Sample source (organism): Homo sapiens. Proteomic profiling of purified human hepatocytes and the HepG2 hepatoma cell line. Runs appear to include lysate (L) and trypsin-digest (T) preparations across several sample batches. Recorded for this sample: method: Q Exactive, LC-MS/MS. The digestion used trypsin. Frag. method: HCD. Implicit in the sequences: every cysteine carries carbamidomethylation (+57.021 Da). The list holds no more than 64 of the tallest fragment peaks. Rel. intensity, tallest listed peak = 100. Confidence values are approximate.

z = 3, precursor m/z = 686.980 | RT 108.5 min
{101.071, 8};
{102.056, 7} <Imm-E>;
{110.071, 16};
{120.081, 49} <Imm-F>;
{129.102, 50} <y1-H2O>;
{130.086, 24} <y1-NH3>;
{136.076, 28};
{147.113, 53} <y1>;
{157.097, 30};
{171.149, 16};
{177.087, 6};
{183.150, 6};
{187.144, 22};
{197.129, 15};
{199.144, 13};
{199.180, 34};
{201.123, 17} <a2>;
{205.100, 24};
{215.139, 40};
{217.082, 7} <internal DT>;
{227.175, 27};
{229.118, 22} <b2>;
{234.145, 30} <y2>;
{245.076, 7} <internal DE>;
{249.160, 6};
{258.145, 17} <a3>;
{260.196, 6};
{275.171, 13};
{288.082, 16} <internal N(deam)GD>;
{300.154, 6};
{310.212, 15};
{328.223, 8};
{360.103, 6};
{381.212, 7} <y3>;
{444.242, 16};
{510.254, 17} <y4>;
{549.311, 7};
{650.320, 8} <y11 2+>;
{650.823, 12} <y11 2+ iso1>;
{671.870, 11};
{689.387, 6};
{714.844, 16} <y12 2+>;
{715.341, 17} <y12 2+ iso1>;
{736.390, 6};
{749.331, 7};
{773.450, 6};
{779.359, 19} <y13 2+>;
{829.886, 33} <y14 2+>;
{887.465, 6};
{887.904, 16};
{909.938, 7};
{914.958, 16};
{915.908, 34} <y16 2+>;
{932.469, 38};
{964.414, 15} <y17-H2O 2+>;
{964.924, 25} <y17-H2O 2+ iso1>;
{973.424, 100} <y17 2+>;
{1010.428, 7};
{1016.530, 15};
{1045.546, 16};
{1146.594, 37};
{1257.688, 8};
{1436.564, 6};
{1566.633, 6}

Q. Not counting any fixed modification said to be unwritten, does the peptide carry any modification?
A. Reportable modification: yes; deamidation on N2.

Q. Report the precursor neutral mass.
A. Taking the proton mass 1.00728 off the m/z and then multiplying by 3 gives 2057.918 Da.

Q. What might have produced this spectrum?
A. {"LN(deam)GDTEEGFNRLSDEFSK": "almost certain"}

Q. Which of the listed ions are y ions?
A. y1, y2, y3, y4, y11, y12, y13, y14, y16 and y17.

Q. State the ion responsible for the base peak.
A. What appears at m/z 973.424 is y17 2+, namely the last 17 residues (NGDTEEGFNRLSDEFSK), charge 2+.

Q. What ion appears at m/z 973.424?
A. Ion y17 2+ is the peak at m/z 973.424: the last 17 residues (NGDTEEGFNRLSDEFSK), charge 2+.